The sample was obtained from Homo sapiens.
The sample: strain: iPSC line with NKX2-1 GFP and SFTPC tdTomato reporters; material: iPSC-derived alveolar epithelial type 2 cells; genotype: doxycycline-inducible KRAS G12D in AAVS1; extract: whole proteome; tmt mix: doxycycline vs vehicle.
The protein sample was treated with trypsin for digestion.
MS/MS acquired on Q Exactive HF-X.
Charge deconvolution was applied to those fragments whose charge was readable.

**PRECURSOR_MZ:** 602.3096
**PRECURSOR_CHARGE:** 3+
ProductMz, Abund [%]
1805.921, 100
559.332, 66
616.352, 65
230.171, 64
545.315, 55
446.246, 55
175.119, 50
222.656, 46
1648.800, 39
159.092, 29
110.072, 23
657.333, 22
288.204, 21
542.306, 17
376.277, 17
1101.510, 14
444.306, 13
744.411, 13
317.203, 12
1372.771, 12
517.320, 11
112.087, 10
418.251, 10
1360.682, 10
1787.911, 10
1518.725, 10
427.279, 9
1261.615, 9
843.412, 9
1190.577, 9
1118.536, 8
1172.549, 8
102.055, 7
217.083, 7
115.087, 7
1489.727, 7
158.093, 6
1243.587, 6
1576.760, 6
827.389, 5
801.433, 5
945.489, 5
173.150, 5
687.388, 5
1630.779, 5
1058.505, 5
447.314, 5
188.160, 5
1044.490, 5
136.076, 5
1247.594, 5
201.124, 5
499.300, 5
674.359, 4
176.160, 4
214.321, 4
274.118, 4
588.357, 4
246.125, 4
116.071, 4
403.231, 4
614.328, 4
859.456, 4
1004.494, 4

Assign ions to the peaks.
y1	175.119
y2	288.204
y3	444.306
y3 2+	222.656
y4	559.332
y5	674.359
y8	1004.494
y10	1118.536
b1	317.203
b2	446.246
b3	545.315
b4	616.352
b5	687.388
b6	744.411
b7	801.433
b9	945.489
y1-NH3	158.093
y3-NH3	427.279
y4-NH3	542.306
y5-NH3	657.333
y6-NH3	843.412
y9-NH3	1044.490
y10-NH3	1101.510
y11-NH3	1172.549
y12-NH3	1243.587
a2	418.251
a3	517.320
a4	588.357
int SW-CO	246.125
int SW	274.118
Imm-E	102.055
Imm-R-NH3	112.087
Imm-W	159.092
whole tag	230.171

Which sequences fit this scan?
[+229.1629]-SEVAAGGGSWDDRLR (99%)

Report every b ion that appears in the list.
b1, b2, b3, b4, b5, b6, b7 and b9.

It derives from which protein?
Microtubule-associated protein 1S (MAP1S, Q66K74), residues 313 to 327.